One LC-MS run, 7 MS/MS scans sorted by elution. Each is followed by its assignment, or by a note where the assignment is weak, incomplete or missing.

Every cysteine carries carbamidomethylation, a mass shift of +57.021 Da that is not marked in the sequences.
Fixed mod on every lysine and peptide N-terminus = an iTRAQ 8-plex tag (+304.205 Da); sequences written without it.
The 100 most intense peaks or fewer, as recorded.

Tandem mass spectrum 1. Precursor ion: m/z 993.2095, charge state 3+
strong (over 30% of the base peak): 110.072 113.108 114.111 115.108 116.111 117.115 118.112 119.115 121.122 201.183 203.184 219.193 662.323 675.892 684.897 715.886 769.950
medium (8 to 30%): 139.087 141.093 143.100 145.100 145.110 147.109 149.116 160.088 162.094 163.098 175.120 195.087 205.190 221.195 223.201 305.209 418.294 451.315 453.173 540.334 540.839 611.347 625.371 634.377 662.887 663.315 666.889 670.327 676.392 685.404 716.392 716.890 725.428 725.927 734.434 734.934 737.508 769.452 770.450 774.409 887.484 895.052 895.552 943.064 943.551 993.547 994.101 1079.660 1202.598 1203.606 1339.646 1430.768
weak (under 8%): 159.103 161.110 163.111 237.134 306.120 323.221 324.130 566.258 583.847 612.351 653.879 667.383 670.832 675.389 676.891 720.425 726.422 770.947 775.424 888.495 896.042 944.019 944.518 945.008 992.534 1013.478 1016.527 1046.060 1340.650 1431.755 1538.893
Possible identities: {"KNLDSTTVAVHGEEIYCK via the M+1 peak": "99%"}
Chemical formula: C109[13C]21H214N33[15N]3O40S
Bond coverage: 14 of 17
Order taken from the database: N2-D4, G12-E13
Peaks accounted for: y1+ (451.315), y2+ (611.347), y3+ (774.409), y4+ (887.484), y5+ (1016.527), y7+ (1202.598), y8+ (1339.646), y8++ (670.327), b1+ (737.508), b4+ (1079.660), b4++ (540.334), b5++ (583.847), b6++ (634.377), b7++ (684.897), b8++ (734.434), b9+ (1538.893), b9++ (769.950), b6-H2O++ (625.371), b7-H2O++ (675.892), b8-H2O++ (725.428), int HGE-H2O (306.120), int HGE (324.130), int HGEE (453.173), H immonium (110.072), intact tag (305.209), tag reporter (113.108), tag reporter (114.111), tag reporter (115.108), tag reporter (116.111), tag reporter (117.115), tag reporter (118.112), tag reporter (119.115), tag reporter (121.122), b4++ isotope (540.839), y2+ isotope (612.351), y8++ isotope (670.832), b7-H2O++ isotope (676.392), b7-H2O++ 2nd isotope (676.891), b7++ isotope (685.404), b8-H2O++ isotope (725.927), b8-H2O++ 2nd isotope (726.422), b8++ isotope (734.934), b9++ isotope (770.450), b9++ 2nd isotope (770.947), y4+ isotope (888.495), y7+ isotope (1203.606), y8+ isotope (1340.650)

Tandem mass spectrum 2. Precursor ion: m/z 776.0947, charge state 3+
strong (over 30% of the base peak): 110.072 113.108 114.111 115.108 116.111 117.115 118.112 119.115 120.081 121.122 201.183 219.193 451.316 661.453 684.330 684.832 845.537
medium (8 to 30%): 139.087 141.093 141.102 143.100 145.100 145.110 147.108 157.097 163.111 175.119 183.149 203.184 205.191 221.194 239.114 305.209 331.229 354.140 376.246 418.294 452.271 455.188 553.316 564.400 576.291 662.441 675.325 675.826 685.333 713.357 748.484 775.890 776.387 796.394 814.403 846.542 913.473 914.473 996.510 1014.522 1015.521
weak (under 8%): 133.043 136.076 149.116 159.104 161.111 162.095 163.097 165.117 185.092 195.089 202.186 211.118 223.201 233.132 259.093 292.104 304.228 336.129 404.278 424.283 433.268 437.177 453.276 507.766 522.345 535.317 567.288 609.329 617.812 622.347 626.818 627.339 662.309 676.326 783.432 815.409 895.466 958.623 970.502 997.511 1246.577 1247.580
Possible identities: {"FTCTVTHTDLPSPLK via the M+1 peak": "99%"}
Chemical formula: C90[13C]14H169N25[15N]2O30S
Bond coverage: 12 of 14
Order taken from the database: F1-C3
Peaks accounted for: y1+ (451.316), y2+ (564.400), y3+ (661.453), y3++ (331.229), y4+ (748.484), y5+ (845.537), y6+ (958.623), b3+ (713.357), b4+ (814.403), b5+ (913.473), b6+ (1014.522), b7++ (576.291), b8++ (626.818), b9++ (684.330), b2-H2O+ (535.317), b4-H2O+ (796.394), b5-H2O+ (895.466), b6-H2O+ (996.510), b7-H2O++ (567.288), b8-H2O++ (617.812), b9-H2O++ (675.325), a1+ (424.283), int PS-CO (157.097), int PS (185.092), int TH-CO (211.118), int TH (239.114), int HTD-H2O (336.129), int HTD (354.140), int THTD (455.188), H immonium (110.072), C(cam) immonium (133.043), intact tag (305.209), tag reporter (113.108), tag reporter (114.111), tag reporter (115.108), tag reporter (116.111), tag reporter (117.115), tag reporter (118.112), tag reporter (119.115), tag reporter (121.122), b9-H2O++ isotope (675.826), b9-H2O++ 2nd isotope (676.326), b9++ isotope (684.832), b9++ 2nd isotope (685.333), b4+ isotope (815.409), y5+ isotope (846.542), b5+ isotope (914.473), b6-H2O+ isotope (997.511), b6+ isotope (1015.521)

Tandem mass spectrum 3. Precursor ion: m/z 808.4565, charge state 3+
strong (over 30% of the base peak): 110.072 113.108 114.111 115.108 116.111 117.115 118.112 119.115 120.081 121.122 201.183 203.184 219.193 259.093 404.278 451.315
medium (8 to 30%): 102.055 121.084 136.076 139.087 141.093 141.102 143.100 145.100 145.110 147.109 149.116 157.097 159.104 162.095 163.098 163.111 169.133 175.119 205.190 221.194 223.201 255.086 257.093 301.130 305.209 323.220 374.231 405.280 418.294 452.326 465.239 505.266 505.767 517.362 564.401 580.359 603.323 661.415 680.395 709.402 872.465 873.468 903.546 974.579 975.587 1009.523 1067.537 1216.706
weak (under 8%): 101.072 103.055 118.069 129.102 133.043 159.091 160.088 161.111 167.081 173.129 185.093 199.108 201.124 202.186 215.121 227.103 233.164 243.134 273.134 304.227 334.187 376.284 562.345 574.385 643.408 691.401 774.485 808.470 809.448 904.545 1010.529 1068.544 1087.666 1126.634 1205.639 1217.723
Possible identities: {"VLGSLEALEPVHYEEK via the M+2 peak": "99%"}
Chemical formula: C96[13C]14H177N25[15N]2O33
Bond coverage: 13 of 15
Order taken from the database: L5-E6, P10-V11
Peaks accounted for: y1+ (451.315), y2+ (580.359), y3+ (709.402), y4+ (872.465), y5+ (1009.523), y5++ (505.266), y7+ (1205.639), y7++ (603.323), b1+ (404.278), b2+ (517.362), b3+ (574.385), b4+ (661.415), b6+ (903.546), b7+ (974.579), b8+ (1087.666), b9+ (1216.706), y2-H2O+ (562.345), b4-H2O+ (643.408), a1+ (376.284), int PVH (334.187), E immonium (102.055), H immonium (110.072), Y immonium (136.076), tag reporter (113.108), tag reporter (114.111), tag reporter (115.108), tag reporter (116.111), tag reporter (117.115), tag reporter (118.112), tag reporter (119.115), tag reporter (121.122), b1+ isotope (405.280), y5++ isotope (505.767), y4+ isotope (873.468), b6+ isotope (904.545), b7+ isotope (975.587), y5+ isotope (1010.529)

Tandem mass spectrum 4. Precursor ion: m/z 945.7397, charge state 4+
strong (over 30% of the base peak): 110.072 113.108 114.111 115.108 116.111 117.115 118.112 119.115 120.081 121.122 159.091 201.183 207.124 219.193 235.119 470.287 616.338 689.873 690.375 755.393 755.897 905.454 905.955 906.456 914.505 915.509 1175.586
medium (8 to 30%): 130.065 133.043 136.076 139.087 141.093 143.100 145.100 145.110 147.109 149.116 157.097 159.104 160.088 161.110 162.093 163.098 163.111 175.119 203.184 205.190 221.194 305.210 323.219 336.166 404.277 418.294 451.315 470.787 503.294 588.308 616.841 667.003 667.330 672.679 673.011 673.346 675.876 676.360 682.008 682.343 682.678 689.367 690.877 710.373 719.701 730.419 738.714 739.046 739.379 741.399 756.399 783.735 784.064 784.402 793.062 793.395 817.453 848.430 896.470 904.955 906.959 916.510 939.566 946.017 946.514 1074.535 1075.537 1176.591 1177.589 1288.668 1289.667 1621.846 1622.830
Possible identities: {"SKDYEFMWNPHLGYILTCPSNLGTGLR via the M+2 peak": "99%"}
Chemical formula: C157[13C]14H261N43[15N]2O47S2
Bond coverage: 18 of 26
Order taken from the database: S1-D3, Y4-E5, P10-H11, N21-L22, G23-L26
Peaks accounted for: y1+ (175.119), y5+ (503.294), y7+ (730.419), y8+ (817.453), y9+ (914.505), y10+ (1074.535), y11+ (1175.586), y12+ (1288.668), y15+ (1621.846), b3+ (939.566), b3++ (470.287), b5++ (616.338), b6++ (689.873), b7++ (755.393), b8++ (848.430), b9++ (905.454), b11+++ (682.008), b12+++ (719.701), b13+++ (738.714), b14+++ (793.062), int PH-CO (207.124), int PH (235.119), H immonium (110.072), C(cam) immonium (133.043), Y immonium (136.076), W immonium (159.091), intact tag (305.210), tag reporter (113.108), tag reporter (114.111), tag reporter (115.108), tag reporter (116.111), tag reporter (117.115), tag reporter (118.112), tag reporter (119.115), tag reporter (121.122), b3++ isotope (470.787), b5++ isotope (616.841), b11+++ isotope (682.343), b11+++ 2nd isotope (682.678), b6++ isotope (690.375), b6++ 2nd isotope (690.877), b13+++ isotope (739.046), b13+++ 2nd isotope (739.379), b7++ isotope (755.897), b7++ 2nd isotope (756.399), b14+++ isotope (793.395), b9++ isotope (905.955), b9++ 2nd isotope (906.456), b9++ 3rd isotope (906.959), y9+ isotope (915.509), y9+ 2nd isotope (916.510), y10+ isotope (1075.537), y11+ isotope (1176.591), y11+ 2nd isotope (1177.589), y12+ isotope (1289.667)

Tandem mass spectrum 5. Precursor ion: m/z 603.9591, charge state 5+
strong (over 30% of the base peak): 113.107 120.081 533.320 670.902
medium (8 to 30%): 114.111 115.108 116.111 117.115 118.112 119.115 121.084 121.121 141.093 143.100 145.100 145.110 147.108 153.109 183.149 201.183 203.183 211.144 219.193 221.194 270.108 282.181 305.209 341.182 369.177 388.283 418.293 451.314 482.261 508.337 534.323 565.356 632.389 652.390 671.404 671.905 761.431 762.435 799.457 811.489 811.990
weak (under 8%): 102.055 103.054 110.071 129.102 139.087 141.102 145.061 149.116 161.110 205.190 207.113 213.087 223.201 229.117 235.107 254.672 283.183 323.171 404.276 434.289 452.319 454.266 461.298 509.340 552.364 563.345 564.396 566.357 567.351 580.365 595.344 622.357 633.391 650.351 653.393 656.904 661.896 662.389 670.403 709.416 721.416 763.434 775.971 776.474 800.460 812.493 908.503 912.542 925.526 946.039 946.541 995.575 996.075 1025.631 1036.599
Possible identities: {"LDVEFKPLAPDGVLLFSGGK via the M+1 peak": "99%"}
Chemical formula: C120[13C]21H228N31[15N]3O37
Bond coverage: 16 of 19
Order taken from the database: P7-L8, P10-G12
Peaks accounted for: y1+ (451.314), y2+ (508.337), y2++ (254.672), y3+ (565.356), y4+ (652.390), y5+ (799.457), y6+ (912.542), y7+ (1025.631), b1+ (418.293), b2+ (533.320), b3+ (632.389), b4+ (761.431), b5+ (908.503), b6++ (670.902), b8++ (775.971), b9++ (811.489), b12++ (946.039), b13++ (995.575), y1-NH3+ (434.289), b6-H2O++ (661.896), b6-NH3++ (662.389), int SG (145.061), int PL-CO (183.149), int FS-CO (207.113), int PL (211.144), int PD (213.087), int VE (229.117), int FS (235.107), int PDG (270.108), int PLA (282.181), int PDGV (369.177), int PDGVL (482.261), int PDGVLL (595.344), int EFK (709.416), E immonium (102.055), intact tag (305.209), tag reporter (113.107), tag reporter (114.111), tag reporter (115.108), tag reporter (116.111), tag reporter (117.115), tag reporter (118.112), tag reporter (119.115), tag reporter (121.121), int PLA isotope (283.183), y1+ isotope (452.319), y2+ isotope (509.340), b2+ isotope (534.323), y3+ isotope (566.357), b3+ isotope (633.391), y4+ isotope (653.393), b6++ isotope (671.404), b6++ 2nd isotope (671.905), b4+ isotope (762.435), b4+ 2nd isotope (763.434), b8++ isotope (776.474), y5+ isotope (800.460), b9++ isotope (811.990), b9++ 2nd isotope (812.493), b12++ isotope (946.541), b13++ isotope (996.075)

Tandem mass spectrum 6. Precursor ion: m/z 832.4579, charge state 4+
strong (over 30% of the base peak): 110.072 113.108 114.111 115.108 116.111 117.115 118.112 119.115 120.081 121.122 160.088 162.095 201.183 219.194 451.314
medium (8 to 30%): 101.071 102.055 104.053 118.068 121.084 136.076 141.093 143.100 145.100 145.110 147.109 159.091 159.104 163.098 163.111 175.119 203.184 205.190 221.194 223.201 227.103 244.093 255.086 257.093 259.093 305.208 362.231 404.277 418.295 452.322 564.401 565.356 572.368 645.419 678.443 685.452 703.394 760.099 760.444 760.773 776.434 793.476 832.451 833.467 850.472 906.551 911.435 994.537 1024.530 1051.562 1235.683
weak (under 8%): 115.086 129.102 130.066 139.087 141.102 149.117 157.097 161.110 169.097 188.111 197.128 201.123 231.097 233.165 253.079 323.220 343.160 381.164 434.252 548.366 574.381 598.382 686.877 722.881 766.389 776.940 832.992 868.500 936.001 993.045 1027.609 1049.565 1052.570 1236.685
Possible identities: {"IGNNFMDGLKDGIILCEFINK via the M+3 peak": "80%"}
Peaks accounted for: y1+ (451.314), y2+ (565.356), y3+ (678.443), b1+ (418.295), b4+ (703.394), b5+ (850.472), b12++ (936.001), E immonium (102.055), M immonium (104.053), tag reporter (113.108), tag reporter (114.111), tag reporter (115.108), tag reporter (116.111), tag reporter (117.115), tag reporter (118.112), tag reporter (119.115), tag reporter (121.122)

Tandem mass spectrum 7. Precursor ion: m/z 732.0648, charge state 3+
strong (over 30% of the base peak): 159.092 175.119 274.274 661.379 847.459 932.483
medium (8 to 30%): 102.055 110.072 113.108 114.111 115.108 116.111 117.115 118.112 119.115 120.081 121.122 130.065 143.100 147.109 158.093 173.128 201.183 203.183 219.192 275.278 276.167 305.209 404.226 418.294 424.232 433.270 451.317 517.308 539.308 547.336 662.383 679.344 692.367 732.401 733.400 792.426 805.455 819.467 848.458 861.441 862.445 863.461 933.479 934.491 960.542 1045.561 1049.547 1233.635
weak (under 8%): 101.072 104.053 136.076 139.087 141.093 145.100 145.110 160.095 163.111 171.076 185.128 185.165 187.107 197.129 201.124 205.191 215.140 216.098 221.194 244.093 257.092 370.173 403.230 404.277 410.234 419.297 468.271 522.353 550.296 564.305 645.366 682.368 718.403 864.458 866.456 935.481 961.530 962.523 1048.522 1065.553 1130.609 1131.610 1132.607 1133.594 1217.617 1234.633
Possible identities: {"LENWITSLAESQLQTR via the M+1 peak": "99%"}
Chemical formula: C89[13C]7H157N26[15N]O31
Bond coverage: 14 of 15
Order taken from the database: E10-S11
Peaks accounted for: y1+ (175.119), y2+ (276.167), y3+ (404.226), y4+ (517.308), y5+ (645.366), y7+ (861.441), y8+ (932.483), y9+ (1045.561), y10+ (1132.607), y11+ (1233.635), b1+ (418.294), b2+ (547.336), b3+ (661.379), b4+ (847.459), b5+ (960.542), y1-NH3+ (158.093), b7-H2O+ (1130.609), a4+ (819.467), Q immonium (101.072), E immonium (102.055), W immonium (159.092), tag reporter (113.108), tag reporter (114.111), tag reporter (115.108), tag reporter (116.111), tag reporter (117.115), tag reporter (118.112), tag reporter (119.115), tag reporter (121.122), W immonium isotope (160.095), b1+ isotope (419.297), b3+ isotope (662.383), b4+ isotope (848.458), y7+ isotope (862.445), y8+ isotope (933.479), b7-H2O+ isotope (1131.610), y11+ isotope (1234.633)

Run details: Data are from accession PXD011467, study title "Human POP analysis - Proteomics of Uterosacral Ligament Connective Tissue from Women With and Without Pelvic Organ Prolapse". Sample source (organism): Homo sapiens. Sample conditions: material: uterosacral ligament connective tissue. enzyme=trypsin. For these measurements the instrument was Q Exactive.